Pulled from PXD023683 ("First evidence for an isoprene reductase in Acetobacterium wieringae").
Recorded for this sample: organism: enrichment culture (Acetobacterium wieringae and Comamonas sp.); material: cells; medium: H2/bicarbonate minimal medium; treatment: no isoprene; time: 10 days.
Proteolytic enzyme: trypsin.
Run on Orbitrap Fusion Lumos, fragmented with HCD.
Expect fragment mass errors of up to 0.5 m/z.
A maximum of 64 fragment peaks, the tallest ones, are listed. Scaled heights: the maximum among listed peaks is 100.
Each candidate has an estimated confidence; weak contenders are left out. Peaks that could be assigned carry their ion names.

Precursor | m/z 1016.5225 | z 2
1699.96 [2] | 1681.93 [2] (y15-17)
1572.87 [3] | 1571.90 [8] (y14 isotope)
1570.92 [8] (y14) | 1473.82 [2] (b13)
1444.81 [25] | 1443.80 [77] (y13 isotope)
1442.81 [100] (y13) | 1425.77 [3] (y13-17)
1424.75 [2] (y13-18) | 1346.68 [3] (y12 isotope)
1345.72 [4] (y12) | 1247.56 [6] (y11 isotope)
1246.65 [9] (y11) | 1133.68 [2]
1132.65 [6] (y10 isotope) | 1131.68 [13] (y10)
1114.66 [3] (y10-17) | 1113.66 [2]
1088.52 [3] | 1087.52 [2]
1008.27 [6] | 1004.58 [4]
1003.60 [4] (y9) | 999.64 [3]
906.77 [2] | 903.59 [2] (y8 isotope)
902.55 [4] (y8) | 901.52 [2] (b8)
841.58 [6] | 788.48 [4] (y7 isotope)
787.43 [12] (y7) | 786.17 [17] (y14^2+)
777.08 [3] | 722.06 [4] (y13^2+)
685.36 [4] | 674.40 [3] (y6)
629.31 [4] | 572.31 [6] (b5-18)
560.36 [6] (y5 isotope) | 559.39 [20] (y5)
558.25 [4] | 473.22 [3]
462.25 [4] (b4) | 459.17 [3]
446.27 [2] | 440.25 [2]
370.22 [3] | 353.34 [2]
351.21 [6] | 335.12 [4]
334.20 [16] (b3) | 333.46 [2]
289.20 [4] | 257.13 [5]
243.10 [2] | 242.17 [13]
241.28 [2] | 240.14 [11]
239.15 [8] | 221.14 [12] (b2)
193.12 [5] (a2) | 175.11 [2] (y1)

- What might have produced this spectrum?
  GYLQKPVDQTDLDAAIER, 0.99

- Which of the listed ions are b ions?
  b2, b3, b4, b8 and b13.

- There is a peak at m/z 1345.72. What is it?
  The peak at m/z 1345.72 is y12: the last 12 residues (VDQTDLDAAIER), charge 1+.

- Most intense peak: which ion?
  m/z 1442.81 is assigned as y13, that is, the last 13 residues (PVDQTDLDAAIER), charge 1+.

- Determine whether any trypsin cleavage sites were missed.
  None present.